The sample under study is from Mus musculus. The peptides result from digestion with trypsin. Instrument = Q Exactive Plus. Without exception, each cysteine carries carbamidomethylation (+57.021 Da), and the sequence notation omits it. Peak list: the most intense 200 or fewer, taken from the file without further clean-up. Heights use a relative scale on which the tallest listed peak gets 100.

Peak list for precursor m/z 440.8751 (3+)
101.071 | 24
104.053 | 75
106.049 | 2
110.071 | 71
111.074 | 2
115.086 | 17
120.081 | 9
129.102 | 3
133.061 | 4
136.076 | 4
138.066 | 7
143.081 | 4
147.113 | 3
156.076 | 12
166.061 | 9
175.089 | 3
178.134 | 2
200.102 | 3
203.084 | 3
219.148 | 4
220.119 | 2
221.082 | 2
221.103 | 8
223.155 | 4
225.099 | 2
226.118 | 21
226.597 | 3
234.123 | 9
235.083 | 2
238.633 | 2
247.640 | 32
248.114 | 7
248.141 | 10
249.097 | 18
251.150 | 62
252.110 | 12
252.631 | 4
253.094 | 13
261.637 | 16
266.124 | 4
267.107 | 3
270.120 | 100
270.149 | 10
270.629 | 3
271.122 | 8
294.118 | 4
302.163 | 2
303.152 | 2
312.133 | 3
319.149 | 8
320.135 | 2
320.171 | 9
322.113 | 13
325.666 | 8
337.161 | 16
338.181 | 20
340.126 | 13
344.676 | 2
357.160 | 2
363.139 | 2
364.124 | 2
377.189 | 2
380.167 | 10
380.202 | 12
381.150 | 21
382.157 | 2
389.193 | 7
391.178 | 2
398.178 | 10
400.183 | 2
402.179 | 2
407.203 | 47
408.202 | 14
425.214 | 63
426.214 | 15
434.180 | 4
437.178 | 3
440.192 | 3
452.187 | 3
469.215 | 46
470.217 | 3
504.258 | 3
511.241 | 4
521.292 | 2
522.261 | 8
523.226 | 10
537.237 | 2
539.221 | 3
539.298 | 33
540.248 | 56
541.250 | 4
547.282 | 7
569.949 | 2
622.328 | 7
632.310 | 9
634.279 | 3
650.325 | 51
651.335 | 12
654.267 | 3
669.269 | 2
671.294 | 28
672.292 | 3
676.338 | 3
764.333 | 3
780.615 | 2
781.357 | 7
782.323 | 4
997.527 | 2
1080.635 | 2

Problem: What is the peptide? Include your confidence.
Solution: LHSSPQMAAQHN
How sure: almost certain, 99%

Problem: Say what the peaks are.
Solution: 101.071 = immonium Q, 104.053 = immonium M, 110.071 = immonium H, 111.074 = immonium H+i, 115.086 = internal AA-CO, 133.061 = y1, 143.081 = internal AA, 175.089 = internal MA-CO, 200.102 = internal AQ, 203.084 = internal MA, 223.155 = a2, 225.099 = internal HS, 226.118 = internal PQ, 226.597 = y4-NH3^2, 251.150 = b2, 252.110 = y2-H2O, 252.631 = b5-H2O^2, 253.094 = y2-NH3, 261.637 = b5^2, 266.124 = internal QH, 270.120 = y2, 270.629 = y5^2, 271.122 = y2+i, 320.171 = b3-H2O, 325.666 = b6^2, 337.161 = internal AQH, 338.181 = b3, 357.160 = internal PQM, 380.167 = y3-H2O, 381.150 = y3-NH3, 382.157 = y3-NH3+i, 398.178 = y3, 400.183 = y7^2, 402.179 = internal QMAA, 407.203 = b4-H2O, 425.214 = b4, 426.214 = b4+i, 452.187 = y4-NH3, 469.215 = y4, 470.217 = y4+i, 504.258 = b5-H2O, 522.261 = b5, 523.226 = y5-NH3, 540.248 = y5, 541.250 = y5+i, 622.328 = a6, 632.310 = b6-H2O, 650.325 = b6, 654.267 = y6-NH3, 671.294 = y6, 672.292 = y6+i, 764.333 = b7-NH3, 781.357 = b7, 782.323 = y7-NH3

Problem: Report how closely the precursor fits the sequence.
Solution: The m/z calculates to 440.8753, so the error is -0.5 ppm.

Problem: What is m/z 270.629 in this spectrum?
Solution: m/z 270.629 is assigned as y5^2, that is, the last 5 residues (AAQHN), charge 2+.

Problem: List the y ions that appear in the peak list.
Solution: y1, y2, y3, y4, y5, y6 and y7.

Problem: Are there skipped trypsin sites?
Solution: Missed cleavages: none.